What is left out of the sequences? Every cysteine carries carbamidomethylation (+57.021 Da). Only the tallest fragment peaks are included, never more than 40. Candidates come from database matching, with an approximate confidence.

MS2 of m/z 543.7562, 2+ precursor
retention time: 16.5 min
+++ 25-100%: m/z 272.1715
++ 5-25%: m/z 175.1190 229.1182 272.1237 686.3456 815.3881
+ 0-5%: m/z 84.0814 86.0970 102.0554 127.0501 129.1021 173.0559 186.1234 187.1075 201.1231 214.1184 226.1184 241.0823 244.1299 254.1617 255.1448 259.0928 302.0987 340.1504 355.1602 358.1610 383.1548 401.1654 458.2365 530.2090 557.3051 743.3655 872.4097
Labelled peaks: 102.06: E immonium, 173.06: b2+, 175.12: y1+, 201.12: int(VE-CO), 229.12: int(VE), 241.08: int(EE-H2O), 244.13: a3+, 254.16: y2-H2O+, 255.14: y2-NH3+, 259.09: int(EE), 272.12: b3+, 272.17: y2+, 340.15: int(VEE-H2O), 358.16: int(VEE), 383.15: b4-H2O+, 401.17: b4+, 458.24: y4+, 530.21: b5+, 557.31: y5+, 686.35: y6+, 815.39: y7+
Peptide matches:
#1 GDVEEVADPR [very strong, 99%]
PTMs: none; Molecular formula: C44H71N13O19; Theoretical neutral mass: 1085.4989 Da; Mass error: -1.0 ppm; Share of listed intensity explained: 88%; Bonds covered: 7 of 9; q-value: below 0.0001; Species: Caulobacter vibrioides; Order not shown by the fragments: G1-D2, A7-D8

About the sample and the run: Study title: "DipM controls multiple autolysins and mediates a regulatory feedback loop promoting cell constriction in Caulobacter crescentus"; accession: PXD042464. Species of origin: Caulobacter vibrioides. Experimental condition: strain: NA1000 derivative; material: cells; extract: anti-FLAG co-immunoprecipitation after formaldehyde crosslinking. The protease used was trypsin. Instrument used: Q Exactive Plus. Fragmentation used: HCD.